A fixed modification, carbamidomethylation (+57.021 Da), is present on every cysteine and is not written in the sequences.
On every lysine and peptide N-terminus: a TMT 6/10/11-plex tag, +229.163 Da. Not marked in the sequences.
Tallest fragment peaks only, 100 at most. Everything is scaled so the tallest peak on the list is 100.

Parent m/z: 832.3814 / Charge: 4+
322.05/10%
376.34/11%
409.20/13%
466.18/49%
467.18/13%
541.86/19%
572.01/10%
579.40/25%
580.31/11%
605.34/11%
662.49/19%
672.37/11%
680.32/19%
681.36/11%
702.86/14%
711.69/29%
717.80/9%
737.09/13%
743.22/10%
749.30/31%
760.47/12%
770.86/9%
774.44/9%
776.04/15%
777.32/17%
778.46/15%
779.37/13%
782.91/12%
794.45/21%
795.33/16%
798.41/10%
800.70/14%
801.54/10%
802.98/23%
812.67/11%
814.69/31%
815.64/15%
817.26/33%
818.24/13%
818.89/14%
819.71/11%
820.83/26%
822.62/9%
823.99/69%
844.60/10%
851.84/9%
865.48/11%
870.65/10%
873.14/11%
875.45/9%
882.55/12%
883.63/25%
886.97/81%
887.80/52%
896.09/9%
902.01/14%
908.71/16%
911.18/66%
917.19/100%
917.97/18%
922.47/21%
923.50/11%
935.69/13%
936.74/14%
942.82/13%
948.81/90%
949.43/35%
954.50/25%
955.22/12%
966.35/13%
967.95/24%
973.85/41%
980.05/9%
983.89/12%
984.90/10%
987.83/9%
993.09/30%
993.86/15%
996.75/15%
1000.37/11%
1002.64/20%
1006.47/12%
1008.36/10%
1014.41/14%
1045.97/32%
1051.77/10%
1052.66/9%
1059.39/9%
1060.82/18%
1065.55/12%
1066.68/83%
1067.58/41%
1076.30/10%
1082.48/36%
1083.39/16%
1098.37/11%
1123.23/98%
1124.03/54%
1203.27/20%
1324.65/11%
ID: DIDECESGIHNCLPDFICQNTLGSFR (99%)
Monoisotopic mass: 3325.5005 Da | Mass error: -1.2 ppm | Explained intensity: 27% | Bonds covered: 12 of 25 | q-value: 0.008 | Protein's organism: Homo sapiens | Precursor neutral mass: 3325.496 Da
Matched peaks:
  1123.23 b17²⁺
  1066.68 b16²⁺
  886.97 b13²⁺
  466.18 y4
  1082.48 y9
  993.09 b15²⁺
  579.40 y5
  794.45 y7
  922.47 y8
  1203.27 b18²⁺
  680.32 y6
  1083.39 y9 M+1
  935.69 b14²⁺
  409.20 y3
  467.18 y4 M+1
  923.50 y8 M+1
  580.31 y5 M+1
  681.36 y6 M+1
  322.05 y2

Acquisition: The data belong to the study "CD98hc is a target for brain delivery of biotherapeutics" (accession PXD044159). The sample was prepared from Homo sapiens. Protease for the digest: trypsin. The measurements used Orbitrap Fusion as the mass spectrometer and CID for fragmentation. Fragment m/z values are accurate only to about 0.5.